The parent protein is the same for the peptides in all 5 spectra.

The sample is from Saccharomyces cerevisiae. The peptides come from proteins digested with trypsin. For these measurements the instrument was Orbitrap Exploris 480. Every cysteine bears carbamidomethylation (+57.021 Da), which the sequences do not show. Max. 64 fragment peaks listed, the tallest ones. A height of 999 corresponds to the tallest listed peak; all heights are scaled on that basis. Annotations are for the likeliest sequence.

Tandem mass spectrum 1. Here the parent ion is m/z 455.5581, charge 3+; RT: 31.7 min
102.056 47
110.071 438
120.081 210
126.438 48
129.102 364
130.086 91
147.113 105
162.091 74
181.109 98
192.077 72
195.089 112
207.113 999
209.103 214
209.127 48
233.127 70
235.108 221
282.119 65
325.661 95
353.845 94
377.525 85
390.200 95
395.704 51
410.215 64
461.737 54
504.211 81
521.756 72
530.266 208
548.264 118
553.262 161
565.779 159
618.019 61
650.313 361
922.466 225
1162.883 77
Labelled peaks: [(147.113, "y1 +K"), (390.200, "y3 +NE"), (553.262, "y4 +Y"), (650.313, "y5 +P"), (325.661, "y5²⁺"), (922.466, "y8 +GSK"), (461.737, "y8²⁺"), (530.266, "y9²⁺ +H"), (353.845, "y9³⁺"), (565.779, "y10²⁺ +A"), (377.525, "y10³⁺"), (235.108, "b2 +SF"), (129.102, "y1-H2O"), (130.086, "y1-NH3"), (521.756, "y9-NH3²⁺"), (207.113, "a2"), (181.109, "int. AH-CO"), (195.089, "int. HG"), (209.103, "int. AH"), (282.119, "int. HGS"), (410.215, "int. HGSK"), (504.211, "int. PYNE"), (102.056, "immonium E"), (110.071, "immonium H"), (120.081, "immonium F")]
Possible sequences: {"SFAHGSKPYNEK": "99%"}

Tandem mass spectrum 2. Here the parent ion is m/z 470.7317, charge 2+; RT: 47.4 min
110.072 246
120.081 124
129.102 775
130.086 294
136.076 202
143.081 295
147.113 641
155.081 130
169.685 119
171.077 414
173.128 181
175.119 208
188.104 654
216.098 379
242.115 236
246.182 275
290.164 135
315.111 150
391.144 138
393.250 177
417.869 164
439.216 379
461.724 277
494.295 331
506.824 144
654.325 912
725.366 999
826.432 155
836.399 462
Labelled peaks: [(147.113, "y1 +K"), (246.182, "y2 +V"), (393.250, "y3 +F"), (494.295, "y4 +T"), (654.325, "y5 +C"), (725.366, "y6 +A"), (216.098, "b2 +NT"), (129.102, "y1-H2O"), (130.086, "y1-NH3"), (188.104, "a2"), (461.724, "precursor-H2O²⁺"), (120.081, "immonium F")]
Possible sequences: {"NTACTFVK": "99%"}

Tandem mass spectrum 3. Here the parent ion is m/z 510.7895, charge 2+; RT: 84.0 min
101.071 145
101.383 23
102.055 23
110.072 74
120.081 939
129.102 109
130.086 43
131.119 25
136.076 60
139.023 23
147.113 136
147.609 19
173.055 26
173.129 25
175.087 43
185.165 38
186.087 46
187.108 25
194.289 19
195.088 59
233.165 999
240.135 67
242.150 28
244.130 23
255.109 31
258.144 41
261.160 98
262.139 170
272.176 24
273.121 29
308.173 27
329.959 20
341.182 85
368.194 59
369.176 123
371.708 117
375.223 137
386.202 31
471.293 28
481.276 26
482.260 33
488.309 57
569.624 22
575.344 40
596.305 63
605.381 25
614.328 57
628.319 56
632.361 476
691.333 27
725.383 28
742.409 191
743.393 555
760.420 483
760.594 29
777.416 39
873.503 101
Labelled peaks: [(147.113, "y1 +K"), (262.139, "y2 +D"), (375.223, "y3 +L"), (488.309, "y4 +L"), (575.344, "y5 +S"), (632.361, "y6 +G"), (760.420, "y7 +Q"), (873.503, "y8 +I"), (261.160, "b2 +FI"), (129.102, "y1-H2O"), (130.086, "y1-NH3"), (244.130, "y2-H2O"), (308.173, "y6-NH3²⁺"), (743.393, "y7-NH3"), (371.708, "y7-H2O²⁺"), (742.409, "b7-NH3"), (233.165, "a2"), (186.087, "int. QG"), (240.135, "int. GSL-H2O"), (242.150, "int. IQ"), (255.109, "int. QGS-H2O"), (258.144, "int. GSL"), (273.121, "int. QGS"), (386.202, "int. IQGS"), (101.071, "immonium Q"), (120.081, "immonium F")]
Possible sequences: {"FIQGSLLDK": "99%"}

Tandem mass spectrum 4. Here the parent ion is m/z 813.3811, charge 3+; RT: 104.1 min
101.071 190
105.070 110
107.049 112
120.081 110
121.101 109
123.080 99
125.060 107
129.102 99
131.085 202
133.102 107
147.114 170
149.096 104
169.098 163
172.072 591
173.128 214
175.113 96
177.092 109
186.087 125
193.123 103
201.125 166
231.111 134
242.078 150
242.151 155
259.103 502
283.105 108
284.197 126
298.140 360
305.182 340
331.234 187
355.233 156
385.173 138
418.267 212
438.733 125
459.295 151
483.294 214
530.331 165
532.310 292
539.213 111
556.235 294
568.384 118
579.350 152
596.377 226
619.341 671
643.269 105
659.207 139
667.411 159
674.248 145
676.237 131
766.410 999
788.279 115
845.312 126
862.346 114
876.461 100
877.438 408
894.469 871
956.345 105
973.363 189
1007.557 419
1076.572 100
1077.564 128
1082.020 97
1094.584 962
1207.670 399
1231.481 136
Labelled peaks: [(147.114, "y1 +K"), (305.182, "y3 +GT"), (418.267, "y4 +L"), (532.310, "y5 +N"), (619.341, "y6 +S"), (766.410, "y7 +F"), (894.469, "y8 +Q"), (1007.557, "y9 +L"), (1094.584, "y10 +S"), (1207.670, "y11 +L"), (172.072, "b2 +NG"), (259.103, "b3 +S"), (556.235, "b6 +PAE"), (643.269, "b7 +S"), (129.102, "y1-H2O"), (201.125, "y4-NH3²⁺"), (876.461, "y8-H2O"), (877.438, "y8-NH3"), (438.733, "y8-H2O²⁺"), (1076.572, "y10-H2O"), (1077.564, "y10-NH3"), (242.078, "b3-NH3"), (539.213, "b6-NH3"), (231.111, "a3"), (169.098, "int. PA"), (186.087, "int. GQ"), (242.151, "int. QL"), (298.140, "int. PAE"), (385.173, "int. SPAE"), (674.248, "int. PAESCE"), (101.071, "immonium Q"), (120.081, "immonium F")]
Possible sequences: {"NGSPAESCENGQLSLQFSNLGTK": "99%"}

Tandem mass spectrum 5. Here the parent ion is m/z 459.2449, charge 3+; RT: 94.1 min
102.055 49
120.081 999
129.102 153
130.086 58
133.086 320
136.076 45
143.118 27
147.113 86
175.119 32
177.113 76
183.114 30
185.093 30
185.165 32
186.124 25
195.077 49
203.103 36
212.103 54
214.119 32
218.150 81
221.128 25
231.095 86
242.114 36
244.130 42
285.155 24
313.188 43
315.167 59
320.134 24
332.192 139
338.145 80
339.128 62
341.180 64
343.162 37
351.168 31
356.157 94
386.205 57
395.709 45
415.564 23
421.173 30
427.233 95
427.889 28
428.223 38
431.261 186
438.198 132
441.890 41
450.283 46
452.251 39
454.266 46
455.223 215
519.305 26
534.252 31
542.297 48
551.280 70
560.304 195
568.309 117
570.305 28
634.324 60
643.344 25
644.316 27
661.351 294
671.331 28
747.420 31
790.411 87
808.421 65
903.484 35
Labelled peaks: [(147.113, "y1 +K"), (218.150, "y2 +A"), (332.192, "y3 +N"), (431.261, "y4 +V"), (560.304, "y5 +E"), (661.351, "y6 +T"), (808.421, "y7 +F"), (212.103, "b2 +NP"), (356.157, "b4 +SG"), (455.223, "b5 +V"), (568.309, "b6 +L"), (129.102, "y1-H2O"), (130.086, "y1-NH3"), (315.167, "y3-NH3"), (542.297, "y5-H2O"), (643.344, "y6-H2O"), (790.411, "y7-H2O"), (395.709, "y7-H2O²⁺"), (452.251, "y8-H2O²⁺"), (195.077, "b2-NH3"), (338.145, "b4-H2O"), (339.128, "b4-NH3"), (438.198, "b5-NH3"), (551.280, "b6-NH3"), (427.233, "a5"), (185.093, "int. PS"), (186.124, "int. VN-CO"), (214.119, "int. VN"), (242.114, "int. PSG"), (244.130, "int. SGV"), (285.155, "int. VNA"), (341.180, "int. PSGV"), (343.162, "int. EVN"), (454.266, "int. PSGVL"), (102.055, "immonium E"), (120.081, "immonium F")]
Possible sequences: {"NPSGVLFTEVNAK": "99%"}

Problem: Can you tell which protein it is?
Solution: Large ribosomal subunit protein mL57 (MRPL15, P36523).

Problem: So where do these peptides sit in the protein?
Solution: NPSGVLFTEVNAK (51-63), SFAHGSKPYNEK (95-106), NGSPAESCENGQLSLQFSNLGTK (126-148), NTACTFVK (157-164), FIQGSLLDK (215-223).

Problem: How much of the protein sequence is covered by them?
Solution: 65/253 residues (26%).